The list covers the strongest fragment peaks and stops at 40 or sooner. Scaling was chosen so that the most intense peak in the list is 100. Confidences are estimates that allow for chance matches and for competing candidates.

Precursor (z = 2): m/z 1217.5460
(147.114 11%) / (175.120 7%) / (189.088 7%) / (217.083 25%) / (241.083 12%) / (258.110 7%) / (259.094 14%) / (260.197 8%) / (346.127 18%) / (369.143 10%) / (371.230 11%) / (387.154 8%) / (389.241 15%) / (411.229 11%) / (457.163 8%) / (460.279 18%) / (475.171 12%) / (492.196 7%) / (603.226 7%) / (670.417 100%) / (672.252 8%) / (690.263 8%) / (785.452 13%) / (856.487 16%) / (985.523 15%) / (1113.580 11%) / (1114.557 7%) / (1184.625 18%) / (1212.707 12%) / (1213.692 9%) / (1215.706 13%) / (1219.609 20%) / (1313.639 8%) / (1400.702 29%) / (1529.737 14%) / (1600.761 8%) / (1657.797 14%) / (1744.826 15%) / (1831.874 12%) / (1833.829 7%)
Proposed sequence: SEEEQSSGAESEAQEADPLAELK
Probability correct: 0.99
Molecular formula: C98H156N26O46
Mass error: +4.4 ppm
Share of listed intensity explained: 84%
Protein: GrpE protein homolog (MGE1, Q5A9E1)
Residues: 62-84
Organism: Candida albicans
Observed mass: 2433.077 Da
Peak annotations:
147.11 y1
260.20 y2
389.24 y3
460.28 y4
670.42 y6
785.45 y7
856.49 y8
985.52 y9
1113.58 y10
1184.63 y11
1400.70 y13
1529.74 y14
1600.76 y15
1657.80 y16
1744.83 y17
1831.87 y18
217.08 b2
346.13 b3
475.17 b4
603.23 b5
690.26 b6
371.23 y3-H2O
457.16 b4-H2O
672.25 b6-H2O
189.09 a2
241.08 internal EE-H2O
258.11 internal EQ
259.09 internal EE
369.14 internal EEQ-H2O
387.15 internal EEQ
411.23 internal PLAE

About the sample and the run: Sample source (organism): Candida albicans. Conditions of this sample: material: isolated mitochondria; extract: FASP trypsin digest. Enzymatic digestion was performed using trypsin. Spectra from LTQ Orbitrap Elite, fragmentation method HCD.